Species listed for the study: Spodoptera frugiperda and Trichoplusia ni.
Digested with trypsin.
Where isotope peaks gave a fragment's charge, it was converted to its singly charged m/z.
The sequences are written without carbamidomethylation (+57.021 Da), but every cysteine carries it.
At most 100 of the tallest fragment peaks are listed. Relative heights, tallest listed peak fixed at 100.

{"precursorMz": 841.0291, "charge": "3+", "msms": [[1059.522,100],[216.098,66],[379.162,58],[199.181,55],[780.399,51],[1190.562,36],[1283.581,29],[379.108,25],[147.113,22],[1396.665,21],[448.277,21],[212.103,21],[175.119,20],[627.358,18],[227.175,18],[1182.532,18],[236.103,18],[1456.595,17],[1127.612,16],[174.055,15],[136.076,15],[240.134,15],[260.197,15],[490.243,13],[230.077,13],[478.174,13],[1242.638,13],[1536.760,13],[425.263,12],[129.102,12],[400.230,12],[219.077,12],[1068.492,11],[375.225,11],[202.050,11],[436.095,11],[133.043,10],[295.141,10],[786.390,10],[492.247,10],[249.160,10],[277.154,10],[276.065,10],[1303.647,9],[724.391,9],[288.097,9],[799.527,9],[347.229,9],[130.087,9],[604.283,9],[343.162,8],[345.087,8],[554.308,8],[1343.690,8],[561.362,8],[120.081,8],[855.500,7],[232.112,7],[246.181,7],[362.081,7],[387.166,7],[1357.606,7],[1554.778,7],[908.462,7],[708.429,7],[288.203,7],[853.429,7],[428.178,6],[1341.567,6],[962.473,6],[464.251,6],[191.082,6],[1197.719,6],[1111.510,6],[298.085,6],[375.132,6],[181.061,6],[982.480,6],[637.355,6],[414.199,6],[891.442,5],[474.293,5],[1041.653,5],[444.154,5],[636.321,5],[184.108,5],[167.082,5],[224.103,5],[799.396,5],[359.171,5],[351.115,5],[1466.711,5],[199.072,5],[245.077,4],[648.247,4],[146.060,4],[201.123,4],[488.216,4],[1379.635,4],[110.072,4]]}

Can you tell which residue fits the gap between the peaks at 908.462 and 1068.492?
The step is 160.030; cysteine (C) with carbamidomethylation has residue mass 160.031 and matches it.

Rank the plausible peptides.
W(diox)CVLCDCVLTNCQPEEHLR
Confidence: 90%

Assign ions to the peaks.
m/z 175.12: y1
m/z 288.20: y2
m/z 425.26: y3
m/z 554.31: y4
m/z 780.40: y6
m/z 908.46: y7
m/z 1068.49: y8
m/z 1182.53: y9
m/z 1283.58: y10
m/z 1396.67: y11
m/z 379.11: b2
m/z 478.17: b3
m/z 1379.64: y11-17
m/z 191.08: a1
m/z 351.12: a2
m/z 110.07: imm H
m/z 133.04: imm C(cam)

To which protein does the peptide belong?
Uncharacterized protein LOC118270264 (LOC118270264, A0A9R0D6B1, Spodoptera frugiperda), residues 318 to 336 (shared; other genes: 1).

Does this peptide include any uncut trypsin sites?
There are none.

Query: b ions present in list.
b2 and b3.

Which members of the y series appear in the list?
y1, y2, y3, y4, y6, y7, y8, y9, y10 and y11.